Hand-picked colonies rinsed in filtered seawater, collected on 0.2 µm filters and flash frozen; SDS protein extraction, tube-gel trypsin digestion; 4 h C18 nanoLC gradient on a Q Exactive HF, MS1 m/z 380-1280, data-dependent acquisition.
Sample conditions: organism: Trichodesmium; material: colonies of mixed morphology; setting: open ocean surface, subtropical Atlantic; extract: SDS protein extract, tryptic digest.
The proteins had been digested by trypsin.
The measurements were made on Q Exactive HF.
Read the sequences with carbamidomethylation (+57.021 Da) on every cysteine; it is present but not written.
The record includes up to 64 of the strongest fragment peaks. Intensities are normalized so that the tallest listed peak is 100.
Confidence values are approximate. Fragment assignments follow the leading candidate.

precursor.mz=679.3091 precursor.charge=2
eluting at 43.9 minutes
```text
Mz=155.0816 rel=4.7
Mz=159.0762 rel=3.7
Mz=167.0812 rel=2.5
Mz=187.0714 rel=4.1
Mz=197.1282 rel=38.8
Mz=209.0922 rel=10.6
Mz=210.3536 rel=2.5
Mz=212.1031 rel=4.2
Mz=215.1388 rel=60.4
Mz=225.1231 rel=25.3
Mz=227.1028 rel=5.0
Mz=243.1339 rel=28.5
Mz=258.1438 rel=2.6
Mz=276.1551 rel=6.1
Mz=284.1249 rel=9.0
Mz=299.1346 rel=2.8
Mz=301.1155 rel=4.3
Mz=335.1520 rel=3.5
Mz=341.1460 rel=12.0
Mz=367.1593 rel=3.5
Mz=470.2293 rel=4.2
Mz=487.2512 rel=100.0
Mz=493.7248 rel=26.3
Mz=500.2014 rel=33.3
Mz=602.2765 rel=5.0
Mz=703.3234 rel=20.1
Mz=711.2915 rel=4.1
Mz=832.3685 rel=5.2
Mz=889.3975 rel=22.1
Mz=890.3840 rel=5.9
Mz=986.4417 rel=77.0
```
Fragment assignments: {"y2": 276.1551, "y4": 487.2512, "y5": 602.2765, "y6": 703.3234, "y7": 832.3685, "y8": 889.3975, "y9": 986.4417, "y9++": 493.7248, "b2": 243.1339, "y2-H2O": 258.1438, "y4-NH3": 470.2293, "b2-H2O": 225.1231, "a2": 215.1388, "PG internal": 155.0816, "GE-CO internal": 159.0762, "GE internal": 187.0714, "EP-H2O internal": 209.0922, "PN internal": 212.1031, "EP internal": 227.1028, "EPG internal": 284.1249, "PNE internal": 341.1460, "PGETD internal": 500.2014}
Best candidate: ELEPGETDPNEK
Estimated probability: 0.99
Alternatives: none
Mods: none
Theoretical neutral mass: 1356.6045 Da
Mass error: -0.6 ppm
Bond coverage: 8 of 11
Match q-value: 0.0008
Observed mass: 1356.604 Da
Order not shown by the fragments: E1-L2, P9-N10, E11-K12